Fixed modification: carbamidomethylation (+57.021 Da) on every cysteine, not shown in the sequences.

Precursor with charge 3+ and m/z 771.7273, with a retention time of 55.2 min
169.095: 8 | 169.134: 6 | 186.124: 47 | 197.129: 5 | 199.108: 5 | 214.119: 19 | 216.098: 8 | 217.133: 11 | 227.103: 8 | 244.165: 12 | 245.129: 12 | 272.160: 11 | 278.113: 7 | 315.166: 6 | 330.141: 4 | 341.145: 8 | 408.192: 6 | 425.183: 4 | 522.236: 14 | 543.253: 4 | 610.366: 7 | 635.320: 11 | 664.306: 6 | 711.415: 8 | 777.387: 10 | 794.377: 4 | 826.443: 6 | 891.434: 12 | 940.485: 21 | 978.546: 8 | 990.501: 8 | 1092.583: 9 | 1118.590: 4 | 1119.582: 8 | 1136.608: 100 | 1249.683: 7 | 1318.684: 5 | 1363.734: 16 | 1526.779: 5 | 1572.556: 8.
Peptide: NVTNNPFYNLPVNDTHLNVK
ID confidence: near certain, 99%
Mods: none
Molecular formula: C103H157N29O32
Monoisotopic mass: 2312.1549 Da
Precursor error: +2.2 ppm
Share of listed intensity explained: 74%
Source protein: PID domain-containing protein (A0A3Q0KLQ8)
Residues: 364-383
Taxon: Schistosoma mansoni
Peaks accounted for: 1136.608 y10 | 186.124 a2 | 940.485 y8 | 214.119 b2 | 1363.734 y12 | 522.236 internal NPFY | 245.129 internal PF | 635.320 internal PFYNL | 217.133 internal PF-CO | 1119.582 y10-NH3 | 216.098 internal TN | 711.415 y6 | 1249.683 y11 | 278.113 internal YN | 610.366 y5 | 664.306 internal PVNDTH | 408.192 internal PFY | 826.443 y7 | 169.134 internal PV-CO | 315.166 b3 | 197.129 internal PV | 543.253 b5 | 330.141 internal TNN | 425.183 internal FYN | 1118.590 y10-H2O

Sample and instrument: Sample species: Schistosoma mansoni. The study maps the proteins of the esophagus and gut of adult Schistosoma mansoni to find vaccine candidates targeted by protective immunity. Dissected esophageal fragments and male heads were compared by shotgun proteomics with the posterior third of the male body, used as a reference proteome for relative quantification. Conditions of this sample: material: esophageal fragment; time: adult, 45 days after mouse infection. Digestion enzyme: trypsin.